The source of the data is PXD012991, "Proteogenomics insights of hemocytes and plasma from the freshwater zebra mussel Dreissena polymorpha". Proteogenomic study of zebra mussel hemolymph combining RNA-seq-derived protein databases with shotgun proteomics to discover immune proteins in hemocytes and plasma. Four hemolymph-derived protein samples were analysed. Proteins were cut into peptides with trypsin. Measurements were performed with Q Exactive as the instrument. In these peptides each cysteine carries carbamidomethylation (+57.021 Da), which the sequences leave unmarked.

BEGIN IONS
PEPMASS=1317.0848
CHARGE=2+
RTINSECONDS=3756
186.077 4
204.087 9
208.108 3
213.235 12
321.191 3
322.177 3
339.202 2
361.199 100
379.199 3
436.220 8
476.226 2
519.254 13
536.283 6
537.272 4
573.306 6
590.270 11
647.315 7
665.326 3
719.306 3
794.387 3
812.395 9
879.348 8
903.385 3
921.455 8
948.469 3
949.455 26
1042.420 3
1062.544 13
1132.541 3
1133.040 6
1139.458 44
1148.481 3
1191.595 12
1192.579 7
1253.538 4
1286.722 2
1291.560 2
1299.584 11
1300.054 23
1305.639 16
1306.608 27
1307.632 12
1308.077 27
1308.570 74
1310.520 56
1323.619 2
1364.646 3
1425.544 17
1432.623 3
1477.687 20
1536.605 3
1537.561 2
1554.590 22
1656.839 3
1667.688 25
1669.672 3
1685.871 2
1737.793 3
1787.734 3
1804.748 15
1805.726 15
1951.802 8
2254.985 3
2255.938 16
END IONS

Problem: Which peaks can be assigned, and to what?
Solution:
361.20  y2 +WR
476.23  y3 +D
590.27  y4 +N
719.31  y5 +E
879.35  y6 +C
1042.42  y7 +Y
1139.46  y8 +P
1310.52  y10 +GN
1425.54  y11 +D
1554.59  y12 +E
1667.69  y13 +L
1804.75  y14 +H
1951.80  y15 +F
339.20  b3 +QPI
1323.62  b12
1537.56  y12-NH3
208.11  b2-H2O
321.19  b3-H2O
322.18  b3-NH3
379.20  b4-NH3
436.22  b5-NH3
536.28  b6-H2O
537.27  b6-NH3
665.33  b7-NH3
812.40  b8-NH3
948.47  b9-H2O
949.46  b9-NH3
1062.54  b10-NH3
1191.60  b11-NH3
1305.64  b12-H2O
1306.61  b12-NH3
1477.69  b14-NH3
1737.79  b16-NH3
2255.94  b20-NH3
1308.08  p-H2O(2+)
1308.57  p-NH3(2+)

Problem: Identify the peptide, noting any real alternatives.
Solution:
1. QPIGGTQFHLEDGNPYCENDWR (0.90)

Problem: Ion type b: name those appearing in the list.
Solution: b3 and b12.

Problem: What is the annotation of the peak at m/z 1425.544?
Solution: At m/z 1425.544: y11, corresponding to the last 11 residues (DGNPYCENDWR), charge 1+.